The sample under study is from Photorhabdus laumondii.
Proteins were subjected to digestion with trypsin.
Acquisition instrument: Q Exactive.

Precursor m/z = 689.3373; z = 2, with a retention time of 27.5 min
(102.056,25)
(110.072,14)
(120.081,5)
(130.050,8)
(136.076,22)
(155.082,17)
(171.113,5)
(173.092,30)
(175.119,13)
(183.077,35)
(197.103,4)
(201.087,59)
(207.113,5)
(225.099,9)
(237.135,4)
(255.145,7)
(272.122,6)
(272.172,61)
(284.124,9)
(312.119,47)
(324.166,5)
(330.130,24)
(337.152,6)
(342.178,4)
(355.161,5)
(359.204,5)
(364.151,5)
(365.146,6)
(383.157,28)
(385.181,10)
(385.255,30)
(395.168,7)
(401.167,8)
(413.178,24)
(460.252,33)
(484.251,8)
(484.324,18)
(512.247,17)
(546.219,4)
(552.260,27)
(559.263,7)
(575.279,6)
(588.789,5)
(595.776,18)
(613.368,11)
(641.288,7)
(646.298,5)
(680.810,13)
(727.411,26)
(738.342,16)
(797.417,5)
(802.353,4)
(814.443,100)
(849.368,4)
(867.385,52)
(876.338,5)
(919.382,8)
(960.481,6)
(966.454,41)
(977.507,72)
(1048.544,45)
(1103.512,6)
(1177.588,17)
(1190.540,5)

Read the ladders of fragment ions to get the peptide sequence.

The precursor sits at m/z 689.3373 with charge 2+, so the neutral mass is 1376.660 Da.

Start at 19.018 (water plus a proton) and follow the y series from the C-terminus:
y1 175.119: +156.101 = R
y2 272.172: +97.053 = P
y3 385.255: +113.083 = L/I
y4 484.324: +99.069 = V
y5 613.368: +129.044 = E
y6 727.411: +114.043 = N
y7 814.443: +87.032 = S
y8 977.507: +163.064 = Y
y9 1048.544: +71.037 = A
y10 1177.588: +129.044 = E
Gap from the last y ion to MH+: 200.08 = a gap consistent with A + E

b-ion series, N-terminus onward, starting at 1.007 (a proton):
b2 201.087: +200.080 = a gap consistent with A + E
b3 330.130: +129.043 = E
b4 401.167: +71.037 = A

That gives [200.080]EAYSNEVLPR; these steps do not settle the rest. Read L as L or I.

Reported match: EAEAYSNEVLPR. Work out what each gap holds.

200.080 Da is EA, whose residues add up to 200.080.
Peptide mass: 1376.657 Da (calculated).

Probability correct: 99%
Marked peaks:
102.06 → a1
136.08 → Y immonium
173.09 → a2
175.12 → y1
183.08 → b2-H2O
201.09 → b2
255.15 → y2-NH3
272.12 → int(AEA)
272.17 → y2
312.12 → b3-H2O
330.13 → b3
364.15 → int(EAY)
365.15 → int(YSN)
383.16 → b4-H2O
385.26 → y3
401.17 → b4
484.32 → y4
546.22 → b5-H2O
613.37 → y5
727.41 → y6
797.42 → y7-NH3
814.44 → y7
876.34 → b8-H2O
960.48 → y8-NH3
977.51 → y8
1048.54 → y9
1177.59 → y10